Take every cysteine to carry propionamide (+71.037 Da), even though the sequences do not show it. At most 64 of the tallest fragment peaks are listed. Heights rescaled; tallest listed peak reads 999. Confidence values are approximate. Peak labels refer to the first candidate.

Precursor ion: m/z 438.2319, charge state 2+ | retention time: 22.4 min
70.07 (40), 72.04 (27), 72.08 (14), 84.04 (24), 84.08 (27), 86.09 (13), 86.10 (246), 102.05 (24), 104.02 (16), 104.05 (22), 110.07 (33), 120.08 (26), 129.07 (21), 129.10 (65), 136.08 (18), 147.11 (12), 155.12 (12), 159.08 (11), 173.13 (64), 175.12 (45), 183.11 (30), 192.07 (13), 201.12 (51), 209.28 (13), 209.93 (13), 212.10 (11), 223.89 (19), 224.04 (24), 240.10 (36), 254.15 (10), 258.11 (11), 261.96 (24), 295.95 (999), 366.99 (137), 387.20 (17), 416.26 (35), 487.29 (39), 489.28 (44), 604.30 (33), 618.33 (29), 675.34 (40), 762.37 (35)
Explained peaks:
y1 +R	175.12
y5	489.28
y6 +D	604.30
y7 +A	675.34
y8 +S	762.37
b2 +LS	201.12
b2-H2O	183.11
b3-H2O	254.15
a2	173.13
imm L/I	86.10
Matches: {"LSADGSLGR": 0.99}
Precursor mass error: -1.8 ppm | Matched intensity: 25% | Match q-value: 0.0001 | Protein: Ras and Rab interactor 1 (Rin1, Q921Q7) | Location: 445-453 | Species: Mus musculus | Stretches of unproven order: G5-G8

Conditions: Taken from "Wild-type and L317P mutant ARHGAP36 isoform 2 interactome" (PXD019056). Source species: Mus musculus. Experimental condition: strain: NIH-3T3; material: fibroblast cells; treatment: retroviral transduction of ARHGAP36-LAP; time: 24 hours after transduction; medium: DMEM with 10% calf serum; extract: LAP tandem affinity purification (anti-GFP and S-protein beads), on-bead digest. Digestion: trypsin.